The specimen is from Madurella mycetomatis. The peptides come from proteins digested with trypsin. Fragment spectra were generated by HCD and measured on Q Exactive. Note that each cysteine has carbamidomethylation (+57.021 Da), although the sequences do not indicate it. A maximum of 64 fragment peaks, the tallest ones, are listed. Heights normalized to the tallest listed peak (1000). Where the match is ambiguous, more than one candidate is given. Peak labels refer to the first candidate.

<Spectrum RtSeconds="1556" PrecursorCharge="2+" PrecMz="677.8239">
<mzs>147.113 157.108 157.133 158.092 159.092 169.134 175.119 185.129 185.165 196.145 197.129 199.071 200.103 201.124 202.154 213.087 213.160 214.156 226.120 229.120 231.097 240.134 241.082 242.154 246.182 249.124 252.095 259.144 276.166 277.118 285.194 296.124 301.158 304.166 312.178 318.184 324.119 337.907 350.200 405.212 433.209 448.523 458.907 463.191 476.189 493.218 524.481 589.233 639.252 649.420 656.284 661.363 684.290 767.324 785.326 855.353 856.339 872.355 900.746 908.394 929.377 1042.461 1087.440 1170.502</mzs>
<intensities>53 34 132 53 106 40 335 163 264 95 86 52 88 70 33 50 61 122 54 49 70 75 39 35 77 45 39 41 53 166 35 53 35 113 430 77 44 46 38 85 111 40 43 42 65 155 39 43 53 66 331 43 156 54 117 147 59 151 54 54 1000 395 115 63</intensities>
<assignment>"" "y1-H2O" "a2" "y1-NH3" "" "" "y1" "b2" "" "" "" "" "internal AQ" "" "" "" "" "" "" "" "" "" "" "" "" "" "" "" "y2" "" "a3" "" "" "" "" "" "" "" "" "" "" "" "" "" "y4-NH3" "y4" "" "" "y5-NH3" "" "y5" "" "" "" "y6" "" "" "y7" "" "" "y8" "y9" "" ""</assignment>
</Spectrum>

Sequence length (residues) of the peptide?
12 residues in total.

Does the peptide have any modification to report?
Nope.

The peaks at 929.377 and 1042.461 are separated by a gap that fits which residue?
A gap of 113.084 fits leucine or isoleucine (L/I), residue mass 113.084.

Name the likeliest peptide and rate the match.
LAQIGSEYGCTR - 99%